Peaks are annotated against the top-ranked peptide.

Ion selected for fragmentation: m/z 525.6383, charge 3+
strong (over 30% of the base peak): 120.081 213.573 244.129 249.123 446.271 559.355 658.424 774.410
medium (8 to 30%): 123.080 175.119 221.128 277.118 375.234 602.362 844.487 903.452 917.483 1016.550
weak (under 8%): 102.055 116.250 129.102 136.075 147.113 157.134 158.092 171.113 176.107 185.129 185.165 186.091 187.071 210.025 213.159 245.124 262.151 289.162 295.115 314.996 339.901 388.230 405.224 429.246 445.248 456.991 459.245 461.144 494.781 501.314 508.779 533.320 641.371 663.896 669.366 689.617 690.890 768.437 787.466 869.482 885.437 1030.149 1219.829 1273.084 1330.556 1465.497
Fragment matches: y1 175.119, y2 262.151, y3 375.234, y4 446.271, y5 559.355, y6 658.424, y7 787.466, y8 844.487, y12 2+ 663.896, b2 249.123, b3 405.224, b4 533.320, b8 917.483, b8 2+ 459.245, b9 1016.550, b9 2+ 508.779, y1-NH3 158.092, y2-NH3 245.124, y4-NH3 429.246, a2 221.128, LA-CO internal 157.134, LA internal 185.129, VL-CO internal 185.165, GE internal 187.071, VL internal 213.159, imm(E) 102.055, imm(F) 120.081
Call: FTRKPTGEVLAISR
Estimated confidence: 0.99
Mods: none
Calculated monoisotopic mass: 1573.8940 Da
Precursor mass error: -0.6 ppm
Share of listed intensity explained: 66%
Bond coverage: 11 of 13
Protein match: Fructose-bisphosphate aldolase class 2 (fbaA, Q55664)
Residues: 203-216
Order taken from the database: F1-T2, P5-T6

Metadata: Origin (species): Synechocystis sp. PCC 6803. Sample conditions: strain: PCC 6803 wild type; material: cells; genotype: wild type carrying rhamnose-inducible FLAG-tagged protein plasmid; medium: CD medium, high-density cultivation; time: 24 h after rhamnose induction; extract: anti-FLAG co-immunoprecipitation eluate. The digestion used trypsin. The instrument in this experiment was Q Exactive HF. Processing: isotope clusters collapsed and converted to charge 1; other peaks left as measured.